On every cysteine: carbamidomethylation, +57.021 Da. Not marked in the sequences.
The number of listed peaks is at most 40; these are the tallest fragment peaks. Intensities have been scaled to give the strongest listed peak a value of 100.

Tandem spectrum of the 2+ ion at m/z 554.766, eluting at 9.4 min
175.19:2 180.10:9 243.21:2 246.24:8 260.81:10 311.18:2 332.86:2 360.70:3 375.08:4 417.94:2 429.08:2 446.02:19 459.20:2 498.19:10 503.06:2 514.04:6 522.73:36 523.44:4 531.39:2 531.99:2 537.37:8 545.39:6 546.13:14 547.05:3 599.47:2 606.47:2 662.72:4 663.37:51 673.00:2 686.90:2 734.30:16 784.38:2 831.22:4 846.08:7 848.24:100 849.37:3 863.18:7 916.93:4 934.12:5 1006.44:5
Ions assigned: 175.19 [y1 +R] | 246.24 [y2 +A] | 459.20 [y4 +NV] | 663.37 [y6 +GM[Oxidation]] | 734.30 [y7 +A] | 848.24 [y8 +N] | 498.19 [y9++ +M[Oxidation]] | 260.81 [b2 +LM[Oxidation]] | 375.08 [b3 +N] | 446.02 [b4 +A] | 503.06 [b5 +G] | 863.18 [b8 +M[Oxidation]NV] | 934.12 [b9 +A] | 831.22 [y8-NH3] | 429.08 [b4-NH3] | 846.08 [b8-NH3] | 417.94 [a4] | 849.37 [y8 iso1]
Proposed sequence: LM[Oxidation]NAGM[Oxidation]NVAR
ID confidence: almost certain, 99%
Chemical formula: C43H77N15O15S2; Cleavages seen: 8 of 9; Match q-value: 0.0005; From protein: Pyruvate kinase (C8U37_10753, A0A2T5ILI6); Residues: 23-32; Observed mass: 1107.517 Da; Order taken from the database: N7-V8

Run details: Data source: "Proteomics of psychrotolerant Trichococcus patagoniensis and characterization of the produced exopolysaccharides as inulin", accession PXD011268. Taxon: Trichococcus patagoniensis. Sample conditions: strain: DSM 18806T; material: cells; treatment: growth at 30 °C; extract: French press lysate, in-gel tryptic digest; fraction: gel slice b. Digestion of the proteins employed trypsin. Instrument: LTQ Orbitrap, CID. MS2 resolution: low (0.5 m/z tolerance).